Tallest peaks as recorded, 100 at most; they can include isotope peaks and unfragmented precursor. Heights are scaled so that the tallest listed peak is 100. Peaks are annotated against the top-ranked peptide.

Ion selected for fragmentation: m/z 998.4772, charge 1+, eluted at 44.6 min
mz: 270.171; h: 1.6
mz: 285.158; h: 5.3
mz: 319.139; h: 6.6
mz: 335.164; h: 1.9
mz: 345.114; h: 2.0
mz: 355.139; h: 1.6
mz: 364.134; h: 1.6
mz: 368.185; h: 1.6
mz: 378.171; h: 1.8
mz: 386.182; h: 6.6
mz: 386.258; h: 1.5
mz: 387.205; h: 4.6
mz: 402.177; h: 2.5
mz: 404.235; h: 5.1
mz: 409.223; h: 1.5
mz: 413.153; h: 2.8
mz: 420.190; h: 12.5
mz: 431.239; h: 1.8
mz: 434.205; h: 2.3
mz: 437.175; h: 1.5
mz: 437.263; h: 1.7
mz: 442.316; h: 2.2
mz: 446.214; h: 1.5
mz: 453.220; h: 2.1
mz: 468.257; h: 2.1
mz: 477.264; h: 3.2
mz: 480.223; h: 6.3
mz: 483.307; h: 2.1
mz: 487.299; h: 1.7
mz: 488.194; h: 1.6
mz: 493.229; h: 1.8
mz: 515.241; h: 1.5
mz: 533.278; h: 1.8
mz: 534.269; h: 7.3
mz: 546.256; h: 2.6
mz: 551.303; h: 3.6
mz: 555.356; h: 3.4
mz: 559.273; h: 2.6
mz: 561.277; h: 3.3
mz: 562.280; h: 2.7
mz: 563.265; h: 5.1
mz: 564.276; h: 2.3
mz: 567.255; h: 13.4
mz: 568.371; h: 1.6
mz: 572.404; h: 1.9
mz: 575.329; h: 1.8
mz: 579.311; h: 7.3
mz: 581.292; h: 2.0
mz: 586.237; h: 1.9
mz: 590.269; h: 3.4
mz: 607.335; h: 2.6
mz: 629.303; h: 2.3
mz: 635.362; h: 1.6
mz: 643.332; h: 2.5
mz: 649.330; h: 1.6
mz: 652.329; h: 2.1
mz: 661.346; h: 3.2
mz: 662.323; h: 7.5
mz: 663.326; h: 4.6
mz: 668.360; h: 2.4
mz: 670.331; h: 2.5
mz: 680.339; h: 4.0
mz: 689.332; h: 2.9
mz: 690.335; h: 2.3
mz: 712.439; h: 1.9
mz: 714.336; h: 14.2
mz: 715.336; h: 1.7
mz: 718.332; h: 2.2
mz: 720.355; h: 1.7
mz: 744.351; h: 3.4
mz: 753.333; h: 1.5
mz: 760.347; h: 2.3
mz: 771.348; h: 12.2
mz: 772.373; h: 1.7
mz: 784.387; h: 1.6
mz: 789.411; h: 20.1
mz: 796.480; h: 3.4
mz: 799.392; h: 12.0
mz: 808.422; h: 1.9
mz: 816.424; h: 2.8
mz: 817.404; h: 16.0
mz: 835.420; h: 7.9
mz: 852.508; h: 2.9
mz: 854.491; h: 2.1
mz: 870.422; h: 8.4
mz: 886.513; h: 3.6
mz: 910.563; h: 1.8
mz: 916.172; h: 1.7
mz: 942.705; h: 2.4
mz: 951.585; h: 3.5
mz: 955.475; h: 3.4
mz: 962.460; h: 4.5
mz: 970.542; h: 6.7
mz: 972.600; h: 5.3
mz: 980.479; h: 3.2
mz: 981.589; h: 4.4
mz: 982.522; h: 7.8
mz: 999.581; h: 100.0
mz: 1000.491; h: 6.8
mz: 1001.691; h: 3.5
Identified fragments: y2 +HY = 319.14 | y3 +T = 420.19 | y4 +F = 567.26 | y5 +F = 714.34 | y6 +G = 771.35 | y7 +V = 870.42 | b4 = 285.16 | b6 +FF = 579.31 | b7 +T = 680.34 | b8 +H = 817.40 | y3-H2O = 402.18 | y6-H2O = 753.33 | b6-H2O = 561.28 | b7-H2O = 662.32 | b8-H2O = 799.39 | a6 = 551.30 | a8 = 789.41 | precursor-H2O = 980.48 | int FTH = 386.18 | int GFFT = 453.22 | b7-H2O iso1 = 663.33 | y5 iso1 = 715.34
Best hit: GAVGFFTHY - firm
Modified residues: none
Molecular formula: C49H63N11O12
Calculated monoisotopic mass: 997.4658 Da
Precursor mass error: +4.2 ppm
Share of listed intensity explained: 35%
Bonds covered: 7 of 8
Source protein: Pecanex-like protein 3 (PCNX3, Q9H6A9)
Protein positions: 1088-1096
Stretches of unproven order: G1-A2

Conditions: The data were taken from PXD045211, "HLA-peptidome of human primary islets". The sample comes from Homo sapiens. The sample: material: pancreatic islets; clinical group: non-diabetic donor; treatment: none (untreated); extract: HLA class I-bound peptides (W6/32 immunoprecipitation). The spectra come from peptides that were not subjected to protease digestion. Instrument used: timsTOF SCP.